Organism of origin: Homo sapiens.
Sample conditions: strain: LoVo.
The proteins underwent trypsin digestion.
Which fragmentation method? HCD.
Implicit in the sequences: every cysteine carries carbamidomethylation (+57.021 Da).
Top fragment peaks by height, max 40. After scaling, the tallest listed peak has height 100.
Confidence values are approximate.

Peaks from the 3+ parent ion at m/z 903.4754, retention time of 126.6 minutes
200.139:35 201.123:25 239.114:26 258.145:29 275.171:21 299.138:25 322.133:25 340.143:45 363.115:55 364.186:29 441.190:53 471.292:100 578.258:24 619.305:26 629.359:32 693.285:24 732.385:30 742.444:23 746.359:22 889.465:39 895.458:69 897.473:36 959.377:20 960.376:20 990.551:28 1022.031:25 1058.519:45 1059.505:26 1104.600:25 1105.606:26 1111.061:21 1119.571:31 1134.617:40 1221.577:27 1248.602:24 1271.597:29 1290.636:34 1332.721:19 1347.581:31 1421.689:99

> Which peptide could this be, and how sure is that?
1) AMHTPKPAVGEEKDINTFLGTPVQK: high, 99%

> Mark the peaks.
239.114 is int(HT), 258.145 is y2-NH3, 275.171 is y2, 322.133 is b3-H2O, 340.143 is b3, 441.190 is b4, 471.292 is y4, 629.359 is y6, 742.444 is y7, 746.359 is b14^2, 897.473 is precursor-H2O^3, 990.551 is y9, 1022.031 is y19^2, 1104.600 is y10, 1105.606 is y10 13C, 1111.061 is b21-NH3^2, 1119.571 is b11, 1134.617 is y21^2, 1248.602 is b12, 1332.721 is y12

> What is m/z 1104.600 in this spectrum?
That's y10 at m/z 1104.600, in other words the last 10 residues (NTFLGTPVQK), charge 1+.

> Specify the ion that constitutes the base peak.
The annotation at m/z 471.292 is y4, which stands for the last 4 residues (PVQK), charge 1+.

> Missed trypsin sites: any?
Yes, 1; the enzyme did not cut after K13.

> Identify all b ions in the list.
b3, b4, b11, b12 and b14.